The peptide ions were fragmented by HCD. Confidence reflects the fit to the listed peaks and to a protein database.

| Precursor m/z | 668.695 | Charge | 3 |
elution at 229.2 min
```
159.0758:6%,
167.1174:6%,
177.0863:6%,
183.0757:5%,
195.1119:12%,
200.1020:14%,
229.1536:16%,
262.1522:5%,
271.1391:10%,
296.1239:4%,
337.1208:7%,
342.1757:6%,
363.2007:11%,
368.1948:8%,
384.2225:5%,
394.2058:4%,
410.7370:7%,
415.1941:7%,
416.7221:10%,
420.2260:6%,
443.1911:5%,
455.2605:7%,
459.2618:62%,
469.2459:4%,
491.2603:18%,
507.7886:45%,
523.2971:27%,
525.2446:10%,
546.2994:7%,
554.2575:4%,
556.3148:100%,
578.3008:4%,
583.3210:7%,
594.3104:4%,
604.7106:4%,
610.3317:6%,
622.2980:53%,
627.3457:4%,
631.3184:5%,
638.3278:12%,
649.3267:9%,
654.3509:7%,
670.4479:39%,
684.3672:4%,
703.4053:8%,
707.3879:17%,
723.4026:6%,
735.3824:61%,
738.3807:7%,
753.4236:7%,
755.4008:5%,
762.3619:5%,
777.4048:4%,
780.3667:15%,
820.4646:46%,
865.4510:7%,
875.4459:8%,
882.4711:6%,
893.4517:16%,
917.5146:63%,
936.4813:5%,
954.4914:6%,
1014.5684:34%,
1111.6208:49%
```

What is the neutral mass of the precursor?
2003.063 Da, i.e. (m/z − 1.00728) × 3.

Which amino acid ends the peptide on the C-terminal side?
Residue: arginine (R).

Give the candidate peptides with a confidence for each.
SAPPPAGAMIPPPPSLPGPPR, probability 0.99

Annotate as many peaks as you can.
159.0758 b2
167.1174 int. PP-28
195.1119 int. PP
200.1020 int. AGA
262.1522 y5^2
363.2007 int. APPP
394.2058 int. PPAGA
410.7370 y8^2
420.2260 int. PPPAG
459.2618 y9^2
491.2603 int. PPPAGA
507.7886 y10^2
523.2971 y5
525.2446 int. PPAGAM
556.3148 y11^2
631.3184 b8-18
649.3267 b8
762.3619 b9-18
780.3667 b9
820.4646 y8
865.4510 a10
875.4459 b10-18
893.4517 b10
917.5146 y9
1014.5684 y10
1111.6208 y11

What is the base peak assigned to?
m/z 556.3148 is identified as y11^2, representing the last 11 residues (PPPPSLPGPPR), charge 2+.

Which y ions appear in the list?
y5, y8, y9, y10 and y11.

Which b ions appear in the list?
b2, b8, b9 and b10.

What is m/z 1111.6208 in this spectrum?
m/z 1111.6208 is identified as y11, representing the last 11 residues (PPPPSLPGPPR), charge 1+.